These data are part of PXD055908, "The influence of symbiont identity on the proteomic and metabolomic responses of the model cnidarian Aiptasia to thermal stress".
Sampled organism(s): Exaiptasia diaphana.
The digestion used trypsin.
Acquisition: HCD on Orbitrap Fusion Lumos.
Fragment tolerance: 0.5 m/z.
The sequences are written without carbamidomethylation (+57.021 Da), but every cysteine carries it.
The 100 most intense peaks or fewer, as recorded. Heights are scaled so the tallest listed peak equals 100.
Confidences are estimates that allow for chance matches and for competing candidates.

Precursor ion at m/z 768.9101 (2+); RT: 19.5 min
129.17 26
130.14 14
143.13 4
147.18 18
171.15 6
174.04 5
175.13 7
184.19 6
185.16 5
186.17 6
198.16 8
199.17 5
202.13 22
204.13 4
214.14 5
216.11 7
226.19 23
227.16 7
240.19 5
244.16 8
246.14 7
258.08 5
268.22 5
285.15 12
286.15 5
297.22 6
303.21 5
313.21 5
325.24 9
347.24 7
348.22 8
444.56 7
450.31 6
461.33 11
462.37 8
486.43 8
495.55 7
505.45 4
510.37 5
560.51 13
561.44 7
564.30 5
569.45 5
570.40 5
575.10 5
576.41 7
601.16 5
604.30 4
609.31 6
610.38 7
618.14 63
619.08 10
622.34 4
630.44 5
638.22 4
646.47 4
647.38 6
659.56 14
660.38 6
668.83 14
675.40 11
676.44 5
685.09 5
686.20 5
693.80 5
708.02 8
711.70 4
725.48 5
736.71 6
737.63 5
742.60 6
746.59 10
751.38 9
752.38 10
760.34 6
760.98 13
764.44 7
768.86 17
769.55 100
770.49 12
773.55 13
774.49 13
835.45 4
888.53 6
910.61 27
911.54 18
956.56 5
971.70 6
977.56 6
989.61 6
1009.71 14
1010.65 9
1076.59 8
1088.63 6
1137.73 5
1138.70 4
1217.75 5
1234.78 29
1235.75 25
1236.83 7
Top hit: NSTPQVHNVVNTVK
Match confidence: very high
Runners-up: none found
Modifications: none
Elemental formula: C65H109N21O22
Error: +0.0 ppm
Share of listed intensity explained: 42%
Bonds covered: 12 of 13
Protein: Pyruvate dehydrogenase E1 component subunit beta (A0A913XGR4)
Precursor neutral mass: 1535.806 Da
Peak assignments:
y1-H2O 129.17
y1 147.18
b2-H2O 184.19
b2 202.13
y2 246.14
b3-H2O 285.15
b3 303.21
y3 347.24
y4 461.33
y9++ 505.45
b5-H2O 510.37
y5 560.51
y10++ 569.45
b6-H2O 609.31
b6-NH3 610.38
y11++ 618.14
b12++ 646.47
y6 659.56
y6 M+1 660.38
b7 764.44
y7 773.55
y8 910.61
y8 M+1 911.54
b9 977.56
y9 1009.71
y9 M+1 1010.65
b10 1076.59
y10 1137.73
y11-NH3 1217.75
y11 1234.78
y11 M+1 1235.75